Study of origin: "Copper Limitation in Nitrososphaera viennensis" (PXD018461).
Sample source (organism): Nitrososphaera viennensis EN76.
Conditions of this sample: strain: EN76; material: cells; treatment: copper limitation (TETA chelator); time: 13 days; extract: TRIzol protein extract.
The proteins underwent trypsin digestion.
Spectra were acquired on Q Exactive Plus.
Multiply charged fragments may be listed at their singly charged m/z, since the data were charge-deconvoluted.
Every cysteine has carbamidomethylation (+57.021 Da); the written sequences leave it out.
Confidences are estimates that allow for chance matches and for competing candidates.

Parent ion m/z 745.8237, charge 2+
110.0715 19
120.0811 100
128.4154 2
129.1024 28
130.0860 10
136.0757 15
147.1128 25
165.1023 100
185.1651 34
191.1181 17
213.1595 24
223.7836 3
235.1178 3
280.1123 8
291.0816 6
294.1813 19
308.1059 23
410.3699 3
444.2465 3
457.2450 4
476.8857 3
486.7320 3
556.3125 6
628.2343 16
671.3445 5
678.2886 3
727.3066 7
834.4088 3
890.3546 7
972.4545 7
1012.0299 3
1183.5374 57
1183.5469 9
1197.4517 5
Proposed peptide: FCPDHYDVYFK
ID confidence: 99%
Competing matches: none
Elemental formula: C71H91N15O19S | Precursor error: -0.5 ppm | Backbone bonds with an ion: 7 of 10 | Source protein: Uncharacterized protein (NVIE_007870, A0A060HN63) | Residues: 66-76 | Protein's organism: Nitrososphaera viennensis | Neutral mass: 1489.633 Da | Order not fixed by the main ion series: F1-C2, P3-H5
Peak assignments:
- 147.11: y1
- 294.18: y2
- 457.25: y3
- 556.31: y4
- 671.34: y5
- 834.41: y6
- 1183.54: y9
- 308.11: b2
- 129.10: y1-H2O
- 130.09: y1-NH3
- 280.11: a2
- 628.23: PDHYD internal
- 727.31: PDHYDV internal
- 110.07: imm H
- 120.08: imm F
- 136.08: imm Y